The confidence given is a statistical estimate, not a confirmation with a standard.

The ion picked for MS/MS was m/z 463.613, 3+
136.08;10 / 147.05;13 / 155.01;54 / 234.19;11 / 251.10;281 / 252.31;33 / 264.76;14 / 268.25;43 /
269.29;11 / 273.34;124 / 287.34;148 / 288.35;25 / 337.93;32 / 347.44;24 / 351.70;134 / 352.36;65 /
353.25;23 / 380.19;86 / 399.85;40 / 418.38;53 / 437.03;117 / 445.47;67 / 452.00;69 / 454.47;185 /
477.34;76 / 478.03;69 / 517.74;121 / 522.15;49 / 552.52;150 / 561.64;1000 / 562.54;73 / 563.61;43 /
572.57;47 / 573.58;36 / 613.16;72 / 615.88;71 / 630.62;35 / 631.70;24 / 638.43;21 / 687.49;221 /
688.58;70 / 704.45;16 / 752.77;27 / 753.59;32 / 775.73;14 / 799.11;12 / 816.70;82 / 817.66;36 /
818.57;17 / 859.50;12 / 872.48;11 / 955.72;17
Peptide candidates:
1. [Delta:H(2)C(2)]-LKPAHEGLVATVK (80%)
Measured neutral mass: 1387.817 Da
Annotated peaks:
- y5, 517.74
- y6, 630.62
- y7, 687.49
- y8, 816.70
- y11²⁺, 561.64
- b2, 268.25
- b5²⁺, 287.34
- b6²⁺, 351.70
- b7²⁺, 380.19
- b8²⁺, 437.03
- b10²⁺, 522.15
- b11²⁺, 572.57
- y11-H2O²⁺, 552.52
- y7 isotope, 688.58
- y8 isotope, 817.66

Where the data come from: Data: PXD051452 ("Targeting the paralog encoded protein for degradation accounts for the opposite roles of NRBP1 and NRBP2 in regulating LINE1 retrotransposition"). The sample material stems from Homo sapiens. Sample conditions: strain: MCF-7; material: cells; extract: immunoprecipitate, in-gel trypsin digest. Enzymatic digestion was performed using trypsin. MS2 resolution: low (0.5 m/z tolerance).